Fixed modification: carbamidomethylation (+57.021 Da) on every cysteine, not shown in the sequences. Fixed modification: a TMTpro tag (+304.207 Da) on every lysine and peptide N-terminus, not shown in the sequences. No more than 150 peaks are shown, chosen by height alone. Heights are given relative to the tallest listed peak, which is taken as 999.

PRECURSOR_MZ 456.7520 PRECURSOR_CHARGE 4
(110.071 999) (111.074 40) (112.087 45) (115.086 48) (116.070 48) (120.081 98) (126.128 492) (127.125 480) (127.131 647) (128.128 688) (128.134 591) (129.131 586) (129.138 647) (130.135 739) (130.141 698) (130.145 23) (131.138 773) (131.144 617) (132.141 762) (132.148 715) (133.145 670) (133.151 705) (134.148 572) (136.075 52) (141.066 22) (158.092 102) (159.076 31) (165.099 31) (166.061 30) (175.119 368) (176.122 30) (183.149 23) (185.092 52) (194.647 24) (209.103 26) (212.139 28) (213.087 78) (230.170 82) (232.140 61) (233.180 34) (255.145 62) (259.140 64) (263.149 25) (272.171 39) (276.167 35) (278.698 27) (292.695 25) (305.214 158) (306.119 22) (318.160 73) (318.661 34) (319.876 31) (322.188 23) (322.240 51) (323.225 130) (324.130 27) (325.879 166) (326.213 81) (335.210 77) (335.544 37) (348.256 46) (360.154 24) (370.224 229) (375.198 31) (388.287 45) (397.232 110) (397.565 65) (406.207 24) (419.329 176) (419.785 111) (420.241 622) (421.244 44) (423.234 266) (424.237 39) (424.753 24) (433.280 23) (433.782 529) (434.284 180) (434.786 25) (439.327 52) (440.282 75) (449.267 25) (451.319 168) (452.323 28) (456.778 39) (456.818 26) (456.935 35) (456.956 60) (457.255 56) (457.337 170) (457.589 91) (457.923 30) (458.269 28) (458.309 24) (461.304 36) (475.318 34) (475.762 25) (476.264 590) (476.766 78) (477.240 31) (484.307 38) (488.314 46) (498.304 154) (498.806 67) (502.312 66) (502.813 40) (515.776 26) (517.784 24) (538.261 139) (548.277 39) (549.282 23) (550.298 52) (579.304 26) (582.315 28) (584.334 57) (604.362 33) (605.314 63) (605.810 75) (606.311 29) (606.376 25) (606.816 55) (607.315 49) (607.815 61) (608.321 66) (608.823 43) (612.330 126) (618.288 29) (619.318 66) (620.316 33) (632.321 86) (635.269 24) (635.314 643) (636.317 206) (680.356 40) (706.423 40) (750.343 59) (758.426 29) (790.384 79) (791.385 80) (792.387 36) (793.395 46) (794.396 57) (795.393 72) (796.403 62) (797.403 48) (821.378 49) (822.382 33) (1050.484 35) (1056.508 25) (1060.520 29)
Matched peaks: no assignments
Possible peptides: no reliable match
Precursor neutral mass: 1822.979 Da

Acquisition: The sample analysed here came from Homo sapiens. Proteolysis: trypsin. Instrument: Orbitrap Exploris 480 (fragmentation by HCD).